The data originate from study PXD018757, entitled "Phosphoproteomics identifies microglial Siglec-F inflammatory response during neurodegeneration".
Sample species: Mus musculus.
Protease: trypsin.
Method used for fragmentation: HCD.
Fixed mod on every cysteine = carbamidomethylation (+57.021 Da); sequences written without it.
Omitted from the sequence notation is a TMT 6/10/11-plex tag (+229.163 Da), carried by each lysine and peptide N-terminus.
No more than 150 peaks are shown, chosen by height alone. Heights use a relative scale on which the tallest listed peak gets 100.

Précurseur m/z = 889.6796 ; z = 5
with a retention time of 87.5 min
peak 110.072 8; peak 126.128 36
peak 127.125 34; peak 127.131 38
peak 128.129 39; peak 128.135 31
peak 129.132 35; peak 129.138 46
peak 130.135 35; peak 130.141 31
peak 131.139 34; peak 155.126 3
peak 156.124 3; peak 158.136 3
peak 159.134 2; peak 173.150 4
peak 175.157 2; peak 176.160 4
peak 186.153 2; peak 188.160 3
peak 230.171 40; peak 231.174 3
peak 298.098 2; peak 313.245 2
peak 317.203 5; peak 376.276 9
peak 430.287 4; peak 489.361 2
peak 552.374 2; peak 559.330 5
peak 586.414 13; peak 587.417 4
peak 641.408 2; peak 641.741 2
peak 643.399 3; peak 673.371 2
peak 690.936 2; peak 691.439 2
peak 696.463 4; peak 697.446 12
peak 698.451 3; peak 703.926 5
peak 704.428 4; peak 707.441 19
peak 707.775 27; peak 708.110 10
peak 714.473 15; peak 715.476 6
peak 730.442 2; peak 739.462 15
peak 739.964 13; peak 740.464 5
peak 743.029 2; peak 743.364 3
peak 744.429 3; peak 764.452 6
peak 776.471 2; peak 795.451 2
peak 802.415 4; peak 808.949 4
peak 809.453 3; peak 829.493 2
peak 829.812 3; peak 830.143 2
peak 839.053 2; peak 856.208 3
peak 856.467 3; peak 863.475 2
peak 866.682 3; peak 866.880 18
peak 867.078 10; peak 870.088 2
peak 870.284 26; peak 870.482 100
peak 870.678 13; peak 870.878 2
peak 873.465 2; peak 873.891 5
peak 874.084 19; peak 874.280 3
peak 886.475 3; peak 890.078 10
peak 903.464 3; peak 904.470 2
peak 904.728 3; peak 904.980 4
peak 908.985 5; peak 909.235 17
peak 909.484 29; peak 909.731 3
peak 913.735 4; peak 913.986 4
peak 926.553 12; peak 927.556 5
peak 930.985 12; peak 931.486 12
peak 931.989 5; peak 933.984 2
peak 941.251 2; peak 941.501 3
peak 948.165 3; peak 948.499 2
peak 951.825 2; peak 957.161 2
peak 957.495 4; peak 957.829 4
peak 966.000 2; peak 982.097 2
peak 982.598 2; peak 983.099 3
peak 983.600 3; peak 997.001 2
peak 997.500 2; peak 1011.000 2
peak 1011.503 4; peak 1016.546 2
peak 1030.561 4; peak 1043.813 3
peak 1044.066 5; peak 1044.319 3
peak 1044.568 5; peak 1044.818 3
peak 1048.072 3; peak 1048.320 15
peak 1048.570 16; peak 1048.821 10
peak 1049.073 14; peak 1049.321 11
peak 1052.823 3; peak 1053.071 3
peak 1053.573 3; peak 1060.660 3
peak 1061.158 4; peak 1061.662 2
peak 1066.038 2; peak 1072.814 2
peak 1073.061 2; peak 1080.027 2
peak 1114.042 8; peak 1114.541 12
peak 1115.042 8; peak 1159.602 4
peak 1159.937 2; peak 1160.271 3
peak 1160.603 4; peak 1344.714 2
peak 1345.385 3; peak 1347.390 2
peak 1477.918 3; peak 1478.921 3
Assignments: 376.28 -> y1; 489.36 -> y2; 586.41 -> y3; 714.47 -> y4; 829.49 -> y5; 926.55 -> y6; 690.94 -> y8 2+; 1477.92 -> y9; 739.46 -> y9 2+; 641.41 -> y11 3+; 1060.66 -> y13 2+; 707.44 -> y13 3+; 317.20 -> b1; 430.29 -> b2; 559.33 -> b3; 673.37 -> b4; 802.42 -> b5; 903.46 -> b6; 1016.55 -> b7; 744.43 -> b9 2+; 808.95 -> b10 2+; 873.47 -> b11 2+; 930.99 -> b12 2+; 1011.00 -> b13 2+; 696.46 -> y4-H2O; 697.45 -> y4-NH3; 1114.04 -> b15-H3PO4 2+; 870.09 -> p-H3PO4 5+; 552.37 -> int(KPP); 643.40 -> int(PTSK); 764.45 -> int(PPKPD); 110.07 -> imm H; 230.17 -> whole tag; 126.13 -> reporter ion; 127.13 -> reporter ion; 127.13 -> reporter ion; 128.13 -> reporter ion; 128.14 -> reporter ion; 129.13 -> reporter ion; 129.14 -> reporter ion; 130.14 -> reporter ion; 130.14 -> reporter ion; 131.14 -> reporter ion; 231.17 -> whole tag 13C; 587.42 -> y3 13C; 641.74 -> y11 3+ 13C; 691.44 -> y8 2+ 13C; 698.45 -> y4-NH3 13C; 707.78 -> y13 3+ 13C; 708.11 -> y13 3+ 13C2; 715.48 -> y4 13C; 739.96 -> y9 2+ 13C; 740.46 -> y9 2+ 13C2; 809.45 -> b10 2+ 13C; 904.47 -> b6 13C; 927.56 -> y6 13C; 931.49 -> b12 2+ 13C; 931.99 -> b12 2+ 13C2; 1011.50 -> b13 2+ 13C; 1061.16 -> y13 2+ 13C; 1061.66 -> y13 2+ 13C2; 1114.54 -> b15-H3PO4 2+ 13C; 1115.04 -> b15-H3PO4 2+ 13C2; 1478.92 -> y9 13C
Putative peptide: SLENETLNKEEDCHS(+79.97)PTSKPPKPDQPLK
Posterior probability: 98%
Alternative assignments: none in contention
Modified residues: phosphorylation on S15; Formula: C176[13C]20H321N43[15N]5O63PS; Monoisotopic mass: 4443.3371 Da; Mass error: +5.5 ppm; Intensity explained: 58%; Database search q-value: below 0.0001; Neutral mass: 4443.362 Da; Residues whose order the peaks leave open: N8-K9, H14-S15, P16-T17, S18-K19, P21-K22